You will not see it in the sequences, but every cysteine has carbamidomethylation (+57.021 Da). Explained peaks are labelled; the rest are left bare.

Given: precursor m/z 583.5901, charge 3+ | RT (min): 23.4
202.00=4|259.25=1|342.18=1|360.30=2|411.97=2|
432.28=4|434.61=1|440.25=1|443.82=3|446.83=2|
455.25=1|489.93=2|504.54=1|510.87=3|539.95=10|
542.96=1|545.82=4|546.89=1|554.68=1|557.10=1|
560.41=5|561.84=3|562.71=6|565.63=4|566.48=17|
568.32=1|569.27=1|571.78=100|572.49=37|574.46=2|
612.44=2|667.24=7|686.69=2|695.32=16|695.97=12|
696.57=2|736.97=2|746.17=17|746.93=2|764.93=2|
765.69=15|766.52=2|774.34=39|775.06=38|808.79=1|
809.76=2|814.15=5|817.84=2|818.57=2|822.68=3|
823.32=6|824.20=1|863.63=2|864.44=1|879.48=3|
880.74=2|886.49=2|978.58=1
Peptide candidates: unidentified

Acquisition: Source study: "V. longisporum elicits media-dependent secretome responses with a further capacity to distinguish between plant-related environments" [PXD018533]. The sample analysed here came from Verticillium longisporum. The study compares the secreted proteins (exoproteome) of the vascular plant pathogen Verticillium longisporum grown in different media, including non-plant media, pectin-rich simulated xylem medium and xylem sap extracted from Brassica napus. Pre-grown mycelium was shifted into each medium for four days, and supernatant proteins were analysed by gel-based label-free LC-MS/MS. Supernatant proteins precipitated with TCA/acetone, separated by 12% SDS-PAGE, lanes cut into ten slices, in-gel trypsin digestion; C18 PepMap nano-LC with LTQ Velos Pro MS/MS; Proteome Discoverer Sequest/Mascot search, spectral counting. Recorded for this sample: strain: Vl43; material: culture supernatant (exoproteome); medium: simulated xylem medium; time: 4 days in test medium after 4 days pre-culture. Cleavage enzyme: trypsin. Measured on LTQ Orbitrap Velos (CID). Expect fragment mass errors of up to 0.5 m/z.